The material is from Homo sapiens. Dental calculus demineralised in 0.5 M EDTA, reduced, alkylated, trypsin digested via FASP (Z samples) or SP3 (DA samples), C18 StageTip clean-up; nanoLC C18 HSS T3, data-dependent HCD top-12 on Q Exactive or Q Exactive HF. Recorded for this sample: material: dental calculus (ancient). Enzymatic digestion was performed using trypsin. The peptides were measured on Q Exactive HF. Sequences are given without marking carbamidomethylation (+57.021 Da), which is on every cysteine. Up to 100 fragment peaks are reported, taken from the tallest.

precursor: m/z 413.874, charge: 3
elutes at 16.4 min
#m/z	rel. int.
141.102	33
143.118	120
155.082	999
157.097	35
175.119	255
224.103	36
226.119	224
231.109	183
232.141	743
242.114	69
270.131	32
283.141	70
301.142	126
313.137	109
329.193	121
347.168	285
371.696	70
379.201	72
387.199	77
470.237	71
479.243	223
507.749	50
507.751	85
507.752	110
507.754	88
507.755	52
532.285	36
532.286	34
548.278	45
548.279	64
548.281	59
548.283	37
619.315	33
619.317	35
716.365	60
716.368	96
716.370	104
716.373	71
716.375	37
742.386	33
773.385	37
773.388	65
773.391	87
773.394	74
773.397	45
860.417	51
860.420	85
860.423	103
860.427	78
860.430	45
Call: GPAGPSGP(ox)AGKDGR
P(correct): 40%
Precursor neutral mass: 1238.600 Da
Labelled peaks: 175.12 [y1+], 232.14 [y2+], 347.17 [y3+], 532.29 [y5+], 716.37 [y7+], 773.39 [y8+], 387.20 [y8++], 860.42 [y9+], 479.24 [y10++], 507.75 [y11++], 155.08 [b2+], 226.12 [b3+], 283.14 [b4+], 470.24 [y10-H2O++], 224.10 [internal GPS-H2O], 242.11 [internal GPS]